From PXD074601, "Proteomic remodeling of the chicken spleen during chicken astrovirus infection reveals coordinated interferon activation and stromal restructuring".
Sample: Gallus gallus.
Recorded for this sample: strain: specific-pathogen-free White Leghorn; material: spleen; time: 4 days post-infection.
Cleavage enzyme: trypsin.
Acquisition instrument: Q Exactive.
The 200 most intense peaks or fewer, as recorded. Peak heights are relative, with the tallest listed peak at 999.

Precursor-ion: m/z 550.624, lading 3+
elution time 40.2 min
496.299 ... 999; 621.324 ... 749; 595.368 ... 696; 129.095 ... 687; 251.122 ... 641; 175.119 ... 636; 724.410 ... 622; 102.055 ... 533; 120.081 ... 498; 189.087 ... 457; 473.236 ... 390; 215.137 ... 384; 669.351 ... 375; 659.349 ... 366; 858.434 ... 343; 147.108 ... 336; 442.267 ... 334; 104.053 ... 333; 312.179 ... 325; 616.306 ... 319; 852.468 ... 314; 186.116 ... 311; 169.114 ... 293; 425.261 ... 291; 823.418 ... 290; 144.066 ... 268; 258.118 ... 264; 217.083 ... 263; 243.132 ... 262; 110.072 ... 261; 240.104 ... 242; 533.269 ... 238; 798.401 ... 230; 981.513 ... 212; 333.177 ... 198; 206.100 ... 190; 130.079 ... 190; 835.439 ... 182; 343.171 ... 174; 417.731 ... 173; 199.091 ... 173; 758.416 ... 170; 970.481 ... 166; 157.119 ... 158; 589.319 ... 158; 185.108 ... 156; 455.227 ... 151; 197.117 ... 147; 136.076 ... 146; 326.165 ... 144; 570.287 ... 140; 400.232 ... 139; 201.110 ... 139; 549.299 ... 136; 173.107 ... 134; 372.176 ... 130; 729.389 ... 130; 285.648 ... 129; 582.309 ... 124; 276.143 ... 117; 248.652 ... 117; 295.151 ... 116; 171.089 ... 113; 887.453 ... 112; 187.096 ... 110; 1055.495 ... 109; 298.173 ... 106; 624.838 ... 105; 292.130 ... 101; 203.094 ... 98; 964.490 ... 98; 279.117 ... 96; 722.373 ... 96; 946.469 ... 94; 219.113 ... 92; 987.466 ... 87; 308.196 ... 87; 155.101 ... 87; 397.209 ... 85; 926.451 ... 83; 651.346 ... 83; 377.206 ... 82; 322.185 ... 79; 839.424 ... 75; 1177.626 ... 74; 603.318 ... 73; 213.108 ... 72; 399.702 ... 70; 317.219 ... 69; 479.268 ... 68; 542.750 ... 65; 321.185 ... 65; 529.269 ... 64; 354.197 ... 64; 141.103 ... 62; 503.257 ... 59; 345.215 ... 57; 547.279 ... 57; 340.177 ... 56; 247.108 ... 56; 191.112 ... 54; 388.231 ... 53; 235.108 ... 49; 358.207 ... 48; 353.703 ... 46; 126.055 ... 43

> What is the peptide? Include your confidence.
DTGKAPVEQEVAIHR
Probability correct: 99%

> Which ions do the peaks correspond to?
102.055 → immonium E
110.072 → immonium H
175.119 → y1
189.087 → a2
217.083 → b2
248.652 → y4++
285.648 → b6++
295.151 → y2-NH3
312.179 → y2
322.185 → internal AIH
353.703 → y6-H2O++
354.197 → y6-NH3++
358.207 → internal TGKA
397.209 → internal APVE
399.702 → b8++
417.731 → y7-H2O++
425.261 → y3
455.227 → b5-H2O
473.236 → b5
479.268 → y4-NH3
496.299 → y4
570.287 → b6
589.319 → y10++
595.368 → y5
624.838 → y11++
651.346 → b7-H2O
669.351 → b7
724.410 → y6
798.401 → b8
835.439 → y7-NH3
852.468 → y7
926.451 → b9
964.490 → y8-NH3
981.513 → y8
1055.495 → b10
1177.626 → y10

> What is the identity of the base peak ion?
Peak at m/z 496.299, assigned y4: the last 4 residues (AIHR), charge 1+.

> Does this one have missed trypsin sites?
After K4; 1 in total.

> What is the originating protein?
Small ribosomal subunit protein uS10 (RPS20, F1NH93), residues 5 to 19.

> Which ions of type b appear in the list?
b2, b5, b6, b7, b8, b9 and b10.